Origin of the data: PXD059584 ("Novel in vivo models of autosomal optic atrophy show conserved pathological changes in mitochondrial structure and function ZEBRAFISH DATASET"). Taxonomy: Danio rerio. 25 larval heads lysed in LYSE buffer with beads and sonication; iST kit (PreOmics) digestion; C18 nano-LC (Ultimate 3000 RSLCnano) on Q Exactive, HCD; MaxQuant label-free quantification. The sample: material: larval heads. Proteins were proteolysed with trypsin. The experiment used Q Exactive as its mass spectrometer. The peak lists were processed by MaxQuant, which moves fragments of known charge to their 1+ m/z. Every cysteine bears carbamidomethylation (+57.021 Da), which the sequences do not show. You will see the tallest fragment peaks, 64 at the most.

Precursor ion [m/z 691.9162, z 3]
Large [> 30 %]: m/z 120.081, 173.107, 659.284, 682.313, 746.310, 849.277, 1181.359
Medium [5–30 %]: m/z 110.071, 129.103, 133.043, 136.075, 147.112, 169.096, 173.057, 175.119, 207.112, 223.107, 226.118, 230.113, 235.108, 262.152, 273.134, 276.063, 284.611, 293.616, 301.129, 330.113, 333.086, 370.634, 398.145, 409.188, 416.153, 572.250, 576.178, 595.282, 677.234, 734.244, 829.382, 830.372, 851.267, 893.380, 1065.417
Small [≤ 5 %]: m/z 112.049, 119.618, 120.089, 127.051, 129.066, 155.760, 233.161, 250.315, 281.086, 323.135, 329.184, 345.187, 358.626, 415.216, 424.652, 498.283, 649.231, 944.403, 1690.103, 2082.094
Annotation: 120.08 (imm(F)), 682.31 (y6-64), 746.31 (y6), 1181.36 (b10), 849.28 (b7), 659.28 (y5), 893.38 (y7), 110.07 (imm(H)), 595.28 (y5-64), 133.04 (imm(C(cam))), 136.08 (imm(Y)), 301.13 (b2), 333.09 (internal GDC), 416.15 (b3), 409.19 (y3), 235.11 (internal FS), 829.38 (y7-64), 677.23 (b5), 175.12 (y1), 273.13 (a2), 576.18 (b4), 173.06 (internal GD), 572.25 (y4), 734.24 (b6), 1065.42 (y9), 276.06 (internal DC), 330.11 (b5-18^2), 207.11 (internal FS-28), 398.15 (b3-18), 262.15 (y2), 358.63 (b6-18^2), 944.40 (y8-64), 345.19 (y3-64)
Top candidate: HYDCTGDCGDFSSYM(ox)SR [0.99]
Modified residues: oxidation on M15; Backbone bonds with an ion: 14 of 16; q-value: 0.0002; Taxon: Danio rerio; Measured neutral mass: 2072.727 Da